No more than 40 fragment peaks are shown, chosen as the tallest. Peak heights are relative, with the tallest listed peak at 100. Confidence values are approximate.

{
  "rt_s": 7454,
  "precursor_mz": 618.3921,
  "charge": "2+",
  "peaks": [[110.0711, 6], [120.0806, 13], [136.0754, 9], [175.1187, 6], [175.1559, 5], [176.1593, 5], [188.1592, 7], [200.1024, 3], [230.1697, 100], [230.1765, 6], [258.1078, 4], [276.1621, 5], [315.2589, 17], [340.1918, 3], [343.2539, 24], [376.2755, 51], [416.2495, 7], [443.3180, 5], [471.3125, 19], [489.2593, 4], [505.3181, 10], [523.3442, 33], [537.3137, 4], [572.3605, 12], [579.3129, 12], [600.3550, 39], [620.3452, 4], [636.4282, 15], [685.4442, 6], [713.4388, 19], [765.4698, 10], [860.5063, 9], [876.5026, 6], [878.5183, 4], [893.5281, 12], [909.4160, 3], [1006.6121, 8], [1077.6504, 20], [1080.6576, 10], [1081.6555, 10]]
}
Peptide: [TMT6plex]-LAGELFK[TMT6plex]
Assignment confidence: 45%
Competing matches: [TMT6plex]-LAGEFLK[TMT6plex] - 30%
Ion assignments, assuming the first: 376.2755 y1+, 523.3442 y2+, 636.4282 y3+, 765.4698 y4+, 893.5281 y6+, 343.2539 b1+, 471.3125 b3+, 600.3550 b4+, 713.4388 b5+, 860.5063 b6+, 876.5026 y6-NH3+, 315.2589 a1+, 443.3180 a3+, 572.3605 a4+, 685.4442 a5+, 258.1078 internal AGE, 120.0806 Imm-F, 230.1697 intact tag

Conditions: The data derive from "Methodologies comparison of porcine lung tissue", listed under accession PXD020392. The sample was sourced from Sus scrofa domesticus. Cleavage enzyme: trypsin. Spectra were acquired by HCD fragmentation; the instrument was Orbitrap Fusion Lumos.